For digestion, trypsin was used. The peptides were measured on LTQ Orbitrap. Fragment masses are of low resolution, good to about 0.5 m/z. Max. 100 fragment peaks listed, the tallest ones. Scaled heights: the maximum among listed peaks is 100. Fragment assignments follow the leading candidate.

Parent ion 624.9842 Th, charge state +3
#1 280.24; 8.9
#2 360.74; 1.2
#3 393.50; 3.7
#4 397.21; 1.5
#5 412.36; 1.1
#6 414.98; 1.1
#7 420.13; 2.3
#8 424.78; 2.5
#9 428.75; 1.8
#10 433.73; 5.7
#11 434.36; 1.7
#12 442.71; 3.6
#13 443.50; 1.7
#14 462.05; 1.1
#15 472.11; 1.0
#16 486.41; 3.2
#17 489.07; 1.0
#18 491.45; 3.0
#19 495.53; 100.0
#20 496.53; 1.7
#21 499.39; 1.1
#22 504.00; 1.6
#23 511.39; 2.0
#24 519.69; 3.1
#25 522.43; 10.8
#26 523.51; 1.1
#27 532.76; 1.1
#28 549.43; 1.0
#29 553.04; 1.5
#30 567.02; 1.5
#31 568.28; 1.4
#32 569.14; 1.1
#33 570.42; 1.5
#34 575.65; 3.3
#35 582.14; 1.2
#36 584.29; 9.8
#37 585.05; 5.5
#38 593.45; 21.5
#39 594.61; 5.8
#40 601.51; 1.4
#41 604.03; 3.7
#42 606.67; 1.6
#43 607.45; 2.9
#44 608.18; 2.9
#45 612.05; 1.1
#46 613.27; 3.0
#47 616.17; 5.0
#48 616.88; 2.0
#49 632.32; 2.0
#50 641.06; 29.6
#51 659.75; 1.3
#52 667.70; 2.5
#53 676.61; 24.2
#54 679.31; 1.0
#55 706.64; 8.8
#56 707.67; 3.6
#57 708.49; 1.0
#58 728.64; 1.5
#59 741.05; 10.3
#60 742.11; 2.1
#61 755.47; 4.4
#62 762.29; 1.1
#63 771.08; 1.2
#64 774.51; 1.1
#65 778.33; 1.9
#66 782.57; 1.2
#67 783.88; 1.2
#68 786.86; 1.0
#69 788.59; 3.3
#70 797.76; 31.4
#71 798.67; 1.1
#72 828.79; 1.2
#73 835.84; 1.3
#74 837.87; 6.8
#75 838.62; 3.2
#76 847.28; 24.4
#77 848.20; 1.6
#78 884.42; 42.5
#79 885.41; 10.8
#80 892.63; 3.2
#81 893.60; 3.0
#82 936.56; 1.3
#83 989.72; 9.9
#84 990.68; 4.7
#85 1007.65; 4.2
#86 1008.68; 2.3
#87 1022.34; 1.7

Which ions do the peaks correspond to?
280.24 [y2 +VR(+6.02)]; 393.50 [y3 +L]; 522.43 [y4 +E]; 593.45 [y5 +A]; 706.64 [y6 +L]; 892.63 [y8 +GE]; 989.72 [y9 +P]; 495.53 [y9++]; 755.47 [b8]; 884.42 [b9 +E]; 442.71 [b9++]; 491.45 [b10++ +P]; 584.29 [b12++ +GE]; 641.06 [b13++ +L]; 676.61 [b14++ +A]; 741.05 [b15++ +E]; 797.76 [b16++ +L]; 847.28 [b17++ +V]; 486.41 [y9-H2O++]; 523.51 [y4 isotope]; 594.61 [y5 isotope]; 707.67 [y6 isotope]; 885.41 [b9 isotope]; 990.68 [y9 isotope]

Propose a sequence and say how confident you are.
1. GSDHSASLEPGELAELVR(+6.02) (secure, 99%)

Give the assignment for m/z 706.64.
Peak m/z 706.64 -> y6: the last 6 residues (LAELVR), charge 1+.